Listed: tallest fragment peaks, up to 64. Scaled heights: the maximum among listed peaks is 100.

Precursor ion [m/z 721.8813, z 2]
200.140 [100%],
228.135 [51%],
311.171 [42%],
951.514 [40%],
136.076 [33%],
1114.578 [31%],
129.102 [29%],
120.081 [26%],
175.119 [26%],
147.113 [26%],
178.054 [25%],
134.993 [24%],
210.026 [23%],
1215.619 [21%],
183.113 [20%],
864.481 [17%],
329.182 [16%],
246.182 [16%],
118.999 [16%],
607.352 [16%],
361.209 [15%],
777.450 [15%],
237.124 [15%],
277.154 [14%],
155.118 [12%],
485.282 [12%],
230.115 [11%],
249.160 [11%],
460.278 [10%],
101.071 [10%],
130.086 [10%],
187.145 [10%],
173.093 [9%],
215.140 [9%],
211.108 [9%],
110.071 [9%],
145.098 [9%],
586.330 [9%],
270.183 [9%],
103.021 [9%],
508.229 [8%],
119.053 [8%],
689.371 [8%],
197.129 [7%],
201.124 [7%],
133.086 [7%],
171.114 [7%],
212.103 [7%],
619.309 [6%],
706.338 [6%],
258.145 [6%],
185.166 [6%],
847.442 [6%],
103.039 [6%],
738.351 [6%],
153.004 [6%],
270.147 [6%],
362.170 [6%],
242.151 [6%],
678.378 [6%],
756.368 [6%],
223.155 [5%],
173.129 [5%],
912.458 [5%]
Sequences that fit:
#1 NLTYSSGLFVDVK | 0.99
Molecular formula: C66H103N15O21 | Theoretical neutral mass: 1441.7453 Da | Mass error: +1.9 ppm | Intensity explained: 59% | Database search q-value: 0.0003 | Protein match: DNA-directed RNA polymerase II subunit RPB2 (RPB2, P08518) | Taxon: Saccharomyces cerevisiae | Neutral mass: 1441.748 Da | Order not fixed by the main ion series: N1-L2, G7-L8
Peak annotations:
200.140 [100%] = a_2+,
228.135 [51%] = b_2+,
311.171 [42%] = b_3-H2O+,
951.514 [40%] = y_9+,
136.076 [33%] = imm Y,
1114.578 [31%] = y_10+,
129.102 [29%] = y_1-H2O+,
120.081 [26%] = imm F,
175.119 [26%] = n/a,
147.113 [26%] = y_1+,
178.054 [25%] = n/a,
134.993 [24%] = n/a,
210.026 [23%] = n/a,
1215.619 [21%] = y_11+,
183.113 [20%] = n/a,
864.481 [17%] = y_8+,
329.182 [16%] = b_3+,
246.182 [16%] = y_2+,
118.999 [16%] = n/a,
607.352 [16%] = y_5+,
361.209 [15%] = y_3+,
777.450 [15%] = y_7+,
237.124 [15%] = n/a,
277.154 [14%] = n/a,
155.118 [12%] = n/a,
485.282 [12%] = n/a,
230.115 [11%] = n/a,
249.160 [11%] = n/a,
460.278 [10%] = y_4+,
101.071 [10%] = n/a,
130.086 [10%] = y_1-NH3+,
187.145 [10%] = int LT-CO,
173.093 [9%] = n/a,
215.140 [9%] = int LT,
211.108 [9%] = b_2-NH3+,
110.071 [9%] = n/a,
145.098 [9%] = n/a,
586.330 [9%] = n/a,
270.183 [9%] = n/a,
103.021 [9%] = n/a,
508.229 [8%] = n/a,
119.053 [8%] = n/a,
689.371 [8%] = n/a,
197.129 [7%] = int LT-H2O,
201.124 [7%] = n/a,
133.086 [7%] = n/a,
171.114 [7%] = int GL,
212.103 [7%] = n/a,
619.309 [6%] = n/a,
706.338 [6%] = n/a,
258.145 [6%] = int SGL,
185.166 [6%] = n/a,
847.442 [6%] = n/a,
103.039 [6%] = n/a,
738.351 [6%] = n/a,
153.004 [6%] = n/a,
270.147 [6%] = n/a,
362.170 [6%] = int FVD,
242.151 [6%] = n/a,
678.378 [6%] = n/a,
756.368 [6%] = n/a,
223.155 [5%] = n/a,
173.129 [5%] = n/a,
912.458 [5%] = n/a

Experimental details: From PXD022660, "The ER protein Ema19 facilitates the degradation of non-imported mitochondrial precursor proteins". Species in the dataset: Chlamydomonas reinhardtii and Saccharomyces cerevisiae. Proteins were subjected to digestion with trypsin. Data were collected on Q Exactive HF. Processing: isotope clusters collapsed and converted to charge 1; other peaks left as measured.